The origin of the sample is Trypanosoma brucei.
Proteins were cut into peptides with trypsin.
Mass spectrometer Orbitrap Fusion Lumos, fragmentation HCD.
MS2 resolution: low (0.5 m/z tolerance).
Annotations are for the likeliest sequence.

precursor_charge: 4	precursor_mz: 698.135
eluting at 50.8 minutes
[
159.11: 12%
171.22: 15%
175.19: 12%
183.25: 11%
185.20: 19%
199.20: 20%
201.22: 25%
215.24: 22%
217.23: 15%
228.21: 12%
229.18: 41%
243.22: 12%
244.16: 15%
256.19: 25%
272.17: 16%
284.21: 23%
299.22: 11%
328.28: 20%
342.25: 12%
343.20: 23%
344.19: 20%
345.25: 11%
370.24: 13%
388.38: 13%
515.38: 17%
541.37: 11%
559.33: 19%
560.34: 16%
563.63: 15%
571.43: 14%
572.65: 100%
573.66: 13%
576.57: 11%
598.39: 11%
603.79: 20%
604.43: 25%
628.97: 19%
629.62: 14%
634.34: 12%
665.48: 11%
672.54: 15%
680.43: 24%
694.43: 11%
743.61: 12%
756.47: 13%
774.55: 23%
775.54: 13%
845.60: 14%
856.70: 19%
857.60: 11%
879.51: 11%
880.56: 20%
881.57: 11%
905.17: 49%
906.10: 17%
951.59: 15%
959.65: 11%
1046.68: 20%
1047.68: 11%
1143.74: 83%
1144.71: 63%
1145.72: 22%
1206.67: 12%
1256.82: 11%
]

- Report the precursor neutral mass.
  That works out to 2788.511 Da: (m/z − 1.00728) × 4.

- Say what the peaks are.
  y3 +LKK (388.38), y5 +TD (604.43), y7 +GL (774.55), y8 +A (845.60), y9 +N (959.65), y10 +S (1046.68), y11 +P (1143.74), y11²⁺ (572.65), y12 +L (1256.82), y12²⁺ (628.97), b5 (559.33), b6 +I (672.54), b12 (1206.67), b12²⁺ (603.79), b2-NH3 (243.22), b3-NH3 (342.25), b5-H2O (541.37), y7 13C (775.54), y10 13C (1047.68), y11 13C (1144.71)

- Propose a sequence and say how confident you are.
  MKVTVISGSSSEVVELPSNAGLTDLKK
Confidence in the match: 0.99

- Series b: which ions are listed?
  b5, b6 and b12.

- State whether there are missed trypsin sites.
  2 missed: after K2 and K26.

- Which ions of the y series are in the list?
  y3, y5, y7, y8, y9, y10, y11 and y12.

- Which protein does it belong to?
  Putative enoyl-CoA reductase (ENCR, Q57ZC7), residues 1 to 27.